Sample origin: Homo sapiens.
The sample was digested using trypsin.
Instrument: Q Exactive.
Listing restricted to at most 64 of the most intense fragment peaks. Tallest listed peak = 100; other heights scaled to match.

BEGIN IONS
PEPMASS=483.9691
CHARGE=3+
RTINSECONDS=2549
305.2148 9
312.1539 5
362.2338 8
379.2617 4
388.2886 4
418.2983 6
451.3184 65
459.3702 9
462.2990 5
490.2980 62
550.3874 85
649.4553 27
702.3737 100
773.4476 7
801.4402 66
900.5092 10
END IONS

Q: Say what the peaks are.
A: 451.3184 [y1 +K(+304.21)] | 550.3874 [y2 +V] | 649.4553 [y3 +V] | 362.2338 [b1 +(+304.21)-G] | 490.2980 [b2 +Q] | 702.3737 [b4 +PD] | 801.4402 [b5 +V] | 900.5092 [b6 +V] | 462.2990 [a2] | 773.4476 [a5] | 312.1539 [internal PDV] | 305.2148 [cleaved tag]

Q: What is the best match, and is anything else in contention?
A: (+304.21)-GQPDVVVK(+304.21) (confident)

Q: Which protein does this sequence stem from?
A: Acetyl-CoA acetyltransferase, mitochondrial (ACAT1, P24752), residues 244 to 251.

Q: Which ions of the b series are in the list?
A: b1, b2, b4, b5 and b6.